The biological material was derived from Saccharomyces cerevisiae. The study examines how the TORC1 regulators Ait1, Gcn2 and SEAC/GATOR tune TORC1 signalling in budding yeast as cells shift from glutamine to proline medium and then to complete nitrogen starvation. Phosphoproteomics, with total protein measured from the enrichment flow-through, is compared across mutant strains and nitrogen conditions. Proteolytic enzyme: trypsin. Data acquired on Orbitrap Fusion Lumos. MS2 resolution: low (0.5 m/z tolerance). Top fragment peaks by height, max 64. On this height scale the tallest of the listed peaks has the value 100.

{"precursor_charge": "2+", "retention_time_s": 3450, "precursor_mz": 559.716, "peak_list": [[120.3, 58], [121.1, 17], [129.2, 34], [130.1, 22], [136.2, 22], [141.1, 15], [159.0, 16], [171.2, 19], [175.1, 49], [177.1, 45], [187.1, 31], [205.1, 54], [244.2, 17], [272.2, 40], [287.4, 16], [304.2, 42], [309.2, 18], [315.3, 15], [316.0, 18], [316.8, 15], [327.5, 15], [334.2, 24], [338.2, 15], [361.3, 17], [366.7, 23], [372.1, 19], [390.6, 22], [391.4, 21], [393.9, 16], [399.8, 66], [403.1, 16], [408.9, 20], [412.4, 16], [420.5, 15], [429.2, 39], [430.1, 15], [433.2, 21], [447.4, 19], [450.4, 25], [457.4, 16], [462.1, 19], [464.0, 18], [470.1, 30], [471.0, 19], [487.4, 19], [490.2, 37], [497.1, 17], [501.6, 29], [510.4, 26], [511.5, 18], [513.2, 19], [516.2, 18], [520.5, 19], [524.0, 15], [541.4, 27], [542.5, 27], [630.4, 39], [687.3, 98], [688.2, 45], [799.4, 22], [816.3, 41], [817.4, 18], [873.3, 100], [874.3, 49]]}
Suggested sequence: FGEGAS[Phospho]GEER
Posterior probability: 99%
Modifications: phosphorylation on S6
Calculated monoisotopic mass: 1117.4077 Da
Cleavages seen: 7 of 9
Protein: Proteasome subunit alpha type-5 (PUP2, P32379)
Order not fixed by the main ion series: F1-G2, G4-A5
Identified fragments:
y9-H3PO4+: 873.3
y7-H3PO4+: 687.3
b2+: 205.1
y1+: 175.1
y9-H3PO4+ iso1: 874.3
y7-H3PO4+ iso1: 688.2
a2+: 177.1
y2+: 304.2
y8-H3PO4+: 816.3
y6-H3PO4+: 630.4
y4+: 490.2
b2-H2O+: 187.1
b3+: 334.2
y3+: 433.2
b5+: 462.1
y8-H3PO4+ iso1: 817.4